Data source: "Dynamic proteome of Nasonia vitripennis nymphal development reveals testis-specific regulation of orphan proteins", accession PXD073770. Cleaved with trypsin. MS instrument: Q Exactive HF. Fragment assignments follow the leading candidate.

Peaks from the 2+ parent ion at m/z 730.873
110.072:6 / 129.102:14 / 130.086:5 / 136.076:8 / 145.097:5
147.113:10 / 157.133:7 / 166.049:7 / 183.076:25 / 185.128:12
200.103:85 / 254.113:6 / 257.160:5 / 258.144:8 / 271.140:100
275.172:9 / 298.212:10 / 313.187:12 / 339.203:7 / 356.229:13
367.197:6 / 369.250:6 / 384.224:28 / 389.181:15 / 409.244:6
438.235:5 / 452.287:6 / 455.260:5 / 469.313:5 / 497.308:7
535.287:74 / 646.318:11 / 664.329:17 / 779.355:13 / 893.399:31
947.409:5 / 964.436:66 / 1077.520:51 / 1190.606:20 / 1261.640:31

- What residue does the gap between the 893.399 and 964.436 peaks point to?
  Gap 71.037: alanine (A), residue mass 71.037.

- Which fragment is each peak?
  271.14 [b3]; 200.10 [b2]; 535.29 [y4]; 964.44 [y8]; 1077.52 [y9]; 893.40 [y7]; 1261.64 [y11]; 384.22 [b4]; 183.08 [b2-17]; 1190.61 [y10]; 664.33 [y5]; 389.18 [PYQ internal]; 129.10 [y1-18]; 356.23 [a4]; 779.36 [y6]; 313.19 [QAL internal]; 185.13 [AL internal]; 646.32 [y5-18]; 298.21 [ALL internal]; 147.11 [y1]; 275.17 [y2]; 258.14 [y2-17]; 136.08 [imm. Y]; 497.31 [b5]; 157.13 [AL-28 internal]; 369.25 [ALLA internal]; 367.20 [b4-17]; 254.11 [b3-17]; 257.16 [y2-18]; 469.31 [a5]; 947.41 [y8-17]; 438.24 [y3]; 130.09 [y1-17]

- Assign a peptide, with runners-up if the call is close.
  AQALLANDEPYQK (0.99)

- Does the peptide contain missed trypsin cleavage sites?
  No.

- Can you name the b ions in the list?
  b2, b3, b4 and b5.

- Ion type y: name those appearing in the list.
  y1, y2, y3, y4, y5, y6, y7, y8, y9, y10 and y11.

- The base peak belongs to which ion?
  m/z 271.140 is due to b3, that is, the first 3 residues (AQA), charge 1+.